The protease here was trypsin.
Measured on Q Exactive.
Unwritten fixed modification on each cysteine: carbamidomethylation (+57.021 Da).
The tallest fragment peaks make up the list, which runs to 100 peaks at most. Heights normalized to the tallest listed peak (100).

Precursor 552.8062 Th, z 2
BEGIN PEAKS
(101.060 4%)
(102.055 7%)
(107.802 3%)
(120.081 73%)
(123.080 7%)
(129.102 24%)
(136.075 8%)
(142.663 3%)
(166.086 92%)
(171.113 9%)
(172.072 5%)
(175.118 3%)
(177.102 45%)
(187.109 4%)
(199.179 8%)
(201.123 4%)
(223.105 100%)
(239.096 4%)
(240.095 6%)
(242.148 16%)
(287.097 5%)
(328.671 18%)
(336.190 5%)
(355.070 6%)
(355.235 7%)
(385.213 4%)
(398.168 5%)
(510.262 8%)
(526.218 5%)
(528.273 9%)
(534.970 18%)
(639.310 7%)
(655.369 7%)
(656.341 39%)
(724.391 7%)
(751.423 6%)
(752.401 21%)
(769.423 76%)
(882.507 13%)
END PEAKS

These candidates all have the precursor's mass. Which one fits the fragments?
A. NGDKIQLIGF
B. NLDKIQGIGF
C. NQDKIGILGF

Option A. b and y ions matched: 11 for A, 6 for B and 8 for C.

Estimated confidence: 0.99
Identified fragments:
- 120.081: Imm-F
- 166.086: y1
- 171.113: int. IG
- 172.072: b2
- 223.105: y2
- 242.148: int. IQ
- 287.097: b3
- 328.671: b6²⁺
- 336.190: y3
- 355.235: int. IQL
- 385.213: b7²⁺
- 398.168: b4-NH3
- 510.262: b5-H2O
- 528.273: b5
- 639.310: b6-NH3
- 656.341: b6
- 751.423: b7-H2O
- 752.401: b7-NH3
- 769.423: b7
- 882.507: b8